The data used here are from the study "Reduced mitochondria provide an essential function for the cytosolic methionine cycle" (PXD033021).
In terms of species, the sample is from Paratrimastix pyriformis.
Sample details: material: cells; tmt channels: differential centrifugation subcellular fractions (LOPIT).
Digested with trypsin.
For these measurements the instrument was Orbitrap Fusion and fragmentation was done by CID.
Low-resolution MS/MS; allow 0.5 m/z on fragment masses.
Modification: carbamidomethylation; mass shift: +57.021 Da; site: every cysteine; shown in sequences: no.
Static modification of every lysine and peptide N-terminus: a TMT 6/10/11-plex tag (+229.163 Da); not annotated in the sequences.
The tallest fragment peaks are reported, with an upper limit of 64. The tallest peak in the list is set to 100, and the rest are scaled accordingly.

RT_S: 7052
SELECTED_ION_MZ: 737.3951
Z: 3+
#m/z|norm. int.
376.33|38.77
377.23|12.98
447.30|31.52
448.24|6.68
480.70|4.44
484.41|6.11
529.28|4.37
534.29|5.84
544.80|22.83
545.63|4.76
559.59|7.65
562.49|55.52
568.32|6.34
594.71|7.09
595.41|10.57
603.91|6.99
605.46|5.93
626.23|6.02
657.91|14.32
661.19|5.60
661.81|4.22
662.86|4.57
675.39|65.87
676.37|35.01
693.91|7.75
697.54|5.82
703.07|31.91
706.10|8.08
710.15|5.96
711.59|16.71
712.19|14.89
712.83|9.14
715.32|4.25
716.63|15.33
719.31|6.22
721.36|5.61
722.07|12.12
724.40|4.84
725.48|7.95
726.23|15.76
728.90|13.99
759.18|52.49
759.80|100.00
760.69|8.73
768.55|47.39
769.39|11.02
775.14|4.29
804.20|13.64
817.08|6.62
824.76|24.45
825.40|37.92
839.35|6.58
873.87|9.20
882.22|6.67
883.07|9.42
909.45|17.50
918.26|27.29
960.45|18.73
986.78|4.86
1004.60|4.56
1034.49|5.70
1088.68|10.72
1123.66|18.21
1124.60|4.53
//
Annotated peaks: 376.33 (y1+ +K), 447.30 (y2+ +A), 562.49 (y3+ +D), 675.39 (y4+ +I), 1004.60 (y7+ +DTI), 1034.49 (b7+), 568.32 (b8++ +T), 603.91 (b9++ +A), 712.19 (b11++ +DT), 768.55 (b12++ +I), 825.40 (b13++ +I), 918.26 (b15++ +DA), 703.07 (b11-H2O++), 448.24 (y2+ isotope), 676.37 (y4+ isotope)
First choice: M(ox)EANITETADTIIDAK (prob. 0.99)
Modifications: oxidation on M1; Chemical formula: C88[13C]8H162N20[15N]2O34S; Error: +3.7 ppm; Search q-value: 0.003; Source protein: dihydropyrimidinase (PAPYR_8362, A0ABQ8UDF3); Species: Paratrimastix pyriformis; Order taken from the database: M1-E7, D10-T11